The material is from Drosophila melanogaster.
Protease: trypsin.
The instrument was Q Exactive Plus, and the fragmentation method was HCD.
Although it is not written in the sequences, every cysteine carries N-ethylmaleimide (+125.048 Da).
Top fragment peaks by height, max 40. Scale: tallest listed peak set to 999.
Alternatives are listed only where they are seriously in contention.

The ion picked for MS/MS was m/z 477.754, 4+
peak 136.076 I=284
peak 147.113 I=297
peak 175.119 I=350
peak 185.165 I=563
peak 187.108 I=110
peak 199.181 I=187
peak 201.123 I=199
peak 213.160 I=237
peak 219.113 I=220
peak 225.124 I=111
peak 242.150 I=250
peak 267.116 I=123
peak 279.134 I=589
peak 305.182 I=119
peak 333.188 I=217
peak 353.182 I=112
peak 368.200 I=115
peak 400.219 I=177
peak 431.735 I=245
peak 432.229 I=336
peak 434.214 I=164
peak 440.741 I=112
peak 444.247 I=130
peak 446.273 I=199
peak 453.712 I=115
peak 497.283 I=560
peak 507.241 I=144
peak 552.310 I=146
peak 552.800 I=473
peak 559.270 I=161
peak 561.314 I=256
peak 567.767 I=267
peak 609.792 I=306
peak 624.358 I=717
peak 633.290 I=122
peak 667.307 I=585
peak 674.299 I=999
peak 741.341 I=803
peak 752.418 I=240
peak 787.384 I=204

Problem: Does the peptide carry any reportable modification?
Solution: No modification to report.

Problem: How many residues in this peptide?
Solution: Peptide length = 16 residues.

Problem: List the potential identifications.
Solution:
1. KSDLDDLQLQQPSHKR (0.99)

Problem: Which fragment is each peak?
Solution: 175.12 = y1 +R; 624.36 = y5; 752.42 = y6 +Q; 440.74 = y7++ +Q; 497.28 = y8++ +L; 561.31 = y9++ +Q; 444.25 = b4; 559.27 = b5 +D; 674.30 = b6 +D; 787.38 = b7 +L; 368.20 = y6-NH3++; 431.74 = y7-H2O++; 432.23 = y7-NH3++; 552.31 = y9-H2O++; 552.80 = y9-NH3++; 242.15 = int(LQ)

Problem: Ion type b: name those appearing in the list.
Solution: b4, b5, b6 and b7.

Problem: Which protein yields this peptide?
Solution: MOG interacting and ectopic P-granules protein 1 (CG42245-RA, Q3KN57), residues 346 to 361; number of other genes with the same peptide: 1.